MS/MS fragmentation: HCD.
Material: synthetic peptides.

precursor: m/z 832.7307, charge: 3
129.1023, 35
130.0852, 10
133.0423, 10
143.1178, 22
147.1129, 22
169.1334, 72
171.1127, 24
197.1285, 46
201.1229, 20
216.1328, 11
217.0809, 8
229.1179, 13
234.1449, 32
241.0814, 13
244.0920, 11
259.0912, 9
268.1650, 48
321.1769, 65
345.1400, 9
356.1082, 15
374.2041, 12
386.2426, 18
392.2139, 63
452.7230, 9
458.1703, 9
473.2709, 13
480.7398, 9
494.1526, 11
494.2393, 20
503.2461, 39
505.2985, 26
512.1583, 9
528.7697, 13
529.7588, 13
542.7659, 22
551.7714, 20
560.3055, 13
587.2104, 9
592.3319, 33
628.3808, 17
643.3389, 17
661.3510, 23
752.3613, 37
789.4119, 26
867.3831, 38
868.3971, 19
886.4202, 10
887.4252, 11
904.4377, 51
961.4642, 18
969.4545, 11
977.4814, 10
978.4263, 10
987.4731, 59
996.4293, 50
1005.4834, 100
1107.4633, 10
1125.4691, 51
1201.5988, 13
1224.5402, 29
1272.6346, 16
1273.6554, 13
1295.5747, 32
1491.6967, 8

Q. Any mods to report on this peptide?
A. Yes: carbamidomethylation on C18.

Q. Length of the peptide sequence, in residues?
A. Residue count: 24.

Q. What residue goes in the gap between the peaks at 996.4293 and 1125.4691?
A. Observed 129.0398, residue mass 129.0426, matched to glutamate (E).

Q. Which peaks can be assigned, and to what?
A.
1005.4834: b10+
169.1334: internal-PV-CO
321.1769: y3+
392.2139: y4+
987.4731: b10-H2O+
904.4377: b9+
1125.4691: y10+
996.4293: y9+
268.1650: internal-PVA
197.1285: internal-PV
503.2461: b10++
867.3831: y8+
752.3613: y7+
129.1023: y1-H2O+
592.3319: y6+
1295.5747: y12+
234.1449: y2+
1224.5402: y11+
789.4119: b8+
505.2985: y5+
171.1127: internal-VA
661.3510: b7+
147.1129: y1+
542.7659: b11-H2O++
143.1178: internal-VA-CO
551.7714: b11++
494.2393: b10-H2O++
201.1229: internal-SI
386.2426: b4+
643.3389: b7-H2O+
1272.6346: b13+
241.0814: internal-EE-H2O
1201.5988: b12+
229.1179: internal-VE
560.3055: b6+
473.2709: b5+
374.2041: y4-H2O+
244.0920: internal-QD
887.4252: b9-H2O+ iso1
216.1328: y2-H2O+
130.0852: y1-NH3+
1107.4633: y10-H2O+
133.0423: imm. C(cam)
886.4202: b9-H2O+
978.4263: y9-H2O+
452.7230: b9++
345.1400: internal-TQD
259.0912: internal-EE
217.0809: internal-DT
1491.6967: y14+

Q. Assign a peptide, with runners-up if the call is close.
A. KGSISSTQDTPVAVEEDC(cam)SLASSK [very strong]

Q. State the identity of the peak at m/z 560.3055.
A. The m/z 560.3055 peak is b6+, meaning the first 6 residues (KGSISS), charge 1+.

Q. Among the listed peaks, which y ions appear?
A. y1, y2, y3, y4, y5, y6, y7, y8, y9, y10, y11, y12 and y14.

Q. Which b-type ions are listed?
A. b4, b5, b6, b7, b8, b9, b10, b11, b12 and b13.

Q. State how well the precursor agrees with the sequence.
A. Calculated m/z: 832.7305; error: +0.2 ppm.